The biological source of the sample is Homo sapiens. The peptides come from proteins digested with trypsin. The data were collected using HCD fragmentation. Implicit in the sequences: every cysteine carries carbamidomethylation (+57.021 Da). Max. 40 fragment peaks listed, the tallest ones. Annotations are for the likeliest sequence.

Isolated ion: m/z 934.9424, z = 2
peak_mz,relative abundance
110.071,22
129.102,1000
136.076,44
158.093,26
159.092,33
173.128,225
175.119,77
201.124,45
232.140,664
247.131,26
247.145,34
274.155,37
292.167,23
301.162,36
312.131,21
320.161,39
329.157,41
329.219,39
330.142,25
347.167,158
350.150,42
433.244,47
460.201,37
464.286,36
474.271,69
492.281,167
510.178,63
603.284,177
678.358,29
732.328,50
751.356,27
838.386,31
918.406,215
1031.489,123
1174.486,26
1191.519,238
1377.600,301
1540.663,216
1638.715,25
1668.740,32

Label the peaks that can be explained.
y1 +R 175.119
y2 +G 232.140
y3 +N(deam) 347.167
y6 +GAQ 603.284
y7 +E 732.328
y8 +W 918.406
y9 +L 1031.489
y10 +C 1191.519
y11 +W 1377.600
y12 +Y 1540.663
b2 +SI 201.124
b3 +K 329.219
b4 +Y 492.281
b5 +W 678.358
b6 +C 838.386
y1-NH3 158.093
y3-H2O 329.157
y3-NH3 330.142
y10-NH3 1174.486
b4-H2O 474.271
a2 173.128
a4 464.286
int. KY 292.167
int. YW 350.150
int. WCL 460.201
int. YWC 510.178
imm(Y) 136.076
imm(W) 159.092

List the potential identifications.
SIKYWCLWEGAQN(deam)GR - 0.99

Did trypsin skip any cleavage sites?
1, located after K3.

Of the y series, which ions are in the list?
y1, y2, y3, y6, y7, y8, y9, y10, y11 and y12.